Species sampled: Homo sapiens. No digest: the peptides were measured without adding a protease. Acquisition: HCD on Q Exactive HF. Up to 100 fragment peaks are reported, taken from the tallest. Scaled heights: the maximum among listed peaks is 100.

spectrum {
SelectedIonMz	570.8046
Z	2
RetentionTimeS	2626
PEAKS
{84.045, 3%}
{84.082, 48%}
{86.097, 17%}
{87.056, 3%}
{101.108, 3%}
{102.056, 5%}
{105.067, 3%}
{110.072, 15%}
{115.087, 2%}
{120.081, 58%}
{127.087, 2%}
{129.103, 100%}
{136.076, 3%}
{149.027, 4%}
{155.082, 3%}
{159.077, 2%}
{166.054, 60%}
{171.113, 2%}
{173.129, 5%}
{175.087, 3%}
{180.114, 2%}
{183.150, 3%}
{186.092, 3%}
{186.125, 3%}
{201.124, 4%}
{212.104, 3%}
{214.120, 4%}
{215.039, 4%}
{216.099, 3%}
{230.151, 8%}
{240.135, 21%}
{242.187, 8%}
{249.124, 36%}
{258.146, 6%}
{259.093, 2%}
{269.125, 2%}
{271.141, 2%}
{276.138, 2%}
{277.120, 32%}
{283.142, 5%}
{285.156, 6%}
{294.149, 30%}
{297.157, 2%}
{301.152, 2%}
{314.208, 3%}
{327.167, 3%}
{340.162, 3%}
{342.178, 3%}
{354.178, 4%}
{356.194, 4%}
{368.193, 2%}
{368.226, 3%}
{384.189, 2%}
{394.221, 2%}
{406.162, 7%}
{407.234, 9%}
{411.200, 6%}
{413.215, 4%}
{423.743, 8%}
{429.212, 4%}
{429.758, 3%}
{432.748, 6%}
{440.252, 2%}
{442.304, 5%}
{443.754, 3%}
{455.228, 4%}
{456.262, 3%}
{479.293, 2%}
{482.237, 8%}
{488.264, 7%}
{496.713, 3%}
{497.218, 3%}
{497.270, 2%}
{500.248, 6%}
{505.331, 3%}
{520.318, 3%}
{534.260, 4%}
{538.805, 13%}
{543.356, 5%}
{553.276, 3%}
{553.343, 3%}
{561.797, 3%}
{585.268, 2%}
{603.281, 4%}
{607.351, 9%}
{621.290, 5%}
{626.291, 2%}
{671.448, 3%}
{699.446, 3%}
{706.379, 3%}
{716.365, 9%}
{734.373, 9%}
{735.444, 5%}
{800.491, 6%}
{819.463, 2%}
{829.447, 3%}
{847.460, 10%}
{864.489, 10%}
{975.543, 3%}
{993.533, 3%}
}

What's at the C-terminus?
Methionine (M)

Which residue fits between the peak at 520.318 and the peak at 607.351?
Spacing 87.033 -> serine (S), residue mass 87.032.

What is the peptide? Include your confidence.
FEEKSIIKM(+15.99)
P(correct): 0.99

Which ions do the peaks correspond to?
84.045  imm. E-H2O
84.082  imm. K-NH3
86.097  imm. L/I
101.108  imm. K
102.056  imm. E
120.081  imm. F
166.054  y1
173.129  SI-CO internal
201.124  SI internal
230.151  y2-CH4SO
240.135  EK-H2O internal
242.187  IK internal
249.124  a2
258.146  EK internal
259.093  EE internal
276.138  y2-H2O
277.120  b2
294.149  y2
314.208  SII internal
368.226  y6^2
406.162  b3
407.234  y3
423.743  y7-H2O^2
432.748  y7^2
442.304  KSII internal
488.264  y8-H2O^2
497.270  y8^2
520.318  y4
534.260  b4
538.805  precursor-CH4SO^2
543.356  y5-CH4SO
561.797  precursor-H2O^2
603.281  b5-H2O
607.351  y5
621.290  b5
671.448  y6-CH4SO
706.379  a6
716.365  b6-H2O
734.373  b6
735.444  y6
800.491  y7-CH4SO
819.463  a7
829.447  b7-H2O
847.460  b7
864.489  y7
993.533  y8

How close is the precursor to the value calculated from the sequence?
Since the calculated m/z is 570.8021, the error works out to +4.4 ppm.

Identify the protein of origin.
Sterol carrier protein 2 (SCP2, P22307), residues 267 to 275.

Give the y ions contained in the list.
y1, y2, y3, y4, y5, y6, y7 and y8.